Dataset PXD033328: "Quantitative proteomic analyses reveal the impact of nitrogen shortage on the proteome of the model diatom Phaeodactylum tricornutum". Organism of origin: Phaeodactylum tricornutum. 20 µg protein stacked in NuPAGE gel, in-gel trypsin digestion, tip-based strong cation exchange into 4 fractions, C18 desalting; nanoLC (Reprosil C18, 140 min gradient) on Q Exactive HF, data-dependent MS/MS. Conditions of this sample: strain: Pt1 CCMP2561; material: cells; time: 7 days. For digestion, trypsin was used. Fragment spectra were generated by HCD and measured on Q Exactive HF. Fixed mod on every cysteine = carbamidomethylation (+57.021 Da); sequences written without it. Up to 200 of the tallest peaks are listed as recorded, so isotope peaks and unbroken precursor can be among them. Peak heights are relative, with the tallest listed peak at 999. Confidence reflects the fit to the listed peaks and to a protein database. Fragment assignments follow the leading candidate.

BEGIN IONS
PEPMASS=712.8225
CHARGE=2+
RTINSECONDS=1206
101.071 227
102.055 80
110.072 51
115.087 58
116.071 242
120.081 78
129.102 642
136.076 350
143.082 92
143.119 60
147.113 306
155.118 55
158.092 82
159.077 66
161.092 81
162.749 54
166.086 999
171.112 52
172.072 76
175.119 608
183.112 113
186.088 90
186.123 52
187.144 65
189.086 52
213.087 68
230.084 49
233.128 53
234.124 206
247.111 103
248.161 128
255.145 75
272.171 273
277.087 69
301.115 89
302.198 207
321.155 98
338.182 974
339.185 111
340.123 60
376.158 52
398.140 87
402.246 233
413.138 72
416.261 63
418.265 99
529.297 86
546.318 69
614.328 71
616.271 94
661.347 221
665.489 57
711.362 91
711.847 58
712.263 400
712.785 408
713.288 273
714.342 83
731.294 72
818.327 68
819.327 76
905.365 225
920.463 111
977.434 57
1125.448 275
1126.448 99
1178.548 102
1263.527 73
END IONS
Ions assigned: 101.071 is Imm-Q, 102.055 is Imm-E, 129.102 is y1-H2O+, 147.113 is y1+, 183.112 is b2-CH4SO+, 247.111 is b2+, 248.161 is y2+, 376.158 is b3+, 418.265 is y4+, 529.297 is y5-NH3+, 546.318 is y5+, 661.347 is y6+, 920.463 is y8+, 1178.548 is y10+
Putative peptide: VM(ox)EECVDQGLTK
ID confidence: probable, 90%
Molecular formula: C57H97N15O23S2; Monoisotopic mass: 1423.6323 Da; Error: -1.3 ppm; Matched intensity: 22%; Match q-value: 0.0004; Protein: NADP-dependent oxidoreductase domain-containing protein (PHATRDRAFT_41470, B7GEB0); Measured neutral mass: 1423.630 Da